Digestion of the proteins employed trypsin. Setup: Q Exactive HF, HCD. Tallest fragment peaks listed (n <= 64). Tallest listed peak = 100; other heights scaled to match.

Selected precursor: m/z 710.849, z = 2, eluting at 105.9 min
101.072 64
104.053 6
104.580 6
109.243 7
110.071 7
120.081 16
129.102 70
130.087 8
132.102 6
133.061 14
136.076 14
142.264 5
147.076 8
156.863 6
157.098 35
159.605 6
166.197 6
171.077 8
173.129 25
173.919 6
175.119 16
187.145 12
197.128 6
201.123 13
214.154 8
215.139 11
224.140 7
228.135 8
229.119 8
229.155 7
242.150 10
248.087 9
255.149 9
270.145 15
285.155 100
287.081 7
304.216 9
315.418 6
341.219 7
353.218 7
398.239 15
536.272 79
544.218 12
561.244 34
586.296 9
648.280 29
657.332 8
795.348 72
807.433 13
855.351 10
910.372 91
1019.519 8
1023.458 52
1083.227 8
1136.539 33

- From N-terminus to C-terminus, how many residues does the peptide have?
  Residue count: 12.

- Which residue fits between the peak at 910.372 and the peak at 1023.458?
  The separation is 113.086, consistent with leucine or isoleucine (L/I) at residue mass 113.084.

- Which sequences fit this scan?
  * GVQLIDFSPC(cam)ER [99%]

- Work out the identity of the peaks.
  175.119 (y1), 561.244 (y4), 648.280 (y5), 795.348 (y6), 910.372 (y7), 1023.458 (y8), 1136.539 (y9), 157.098 (b2), 285.155 (b3), 398.239 (b4), 544.218 (y4-NH3), 129.102 (a2), 201.123 (int ID-CO), 214.154 (int QL-CO), 228.135 (int VQ), 229.119 (int ID), 242.150 (int QL), 341.219 (int VQL), 101.072 (Imm-Q), 120.081 (Imm-F)

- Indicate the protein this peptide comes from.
  Eukaryotic translation initiation factor 3 subunit B (EIF3B, P55884), residues 375 to 386.

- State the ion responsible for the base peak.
  The signal at m/z 285.155 corresponds to b3, namely the first 3 residues (GVQ), charge 1+.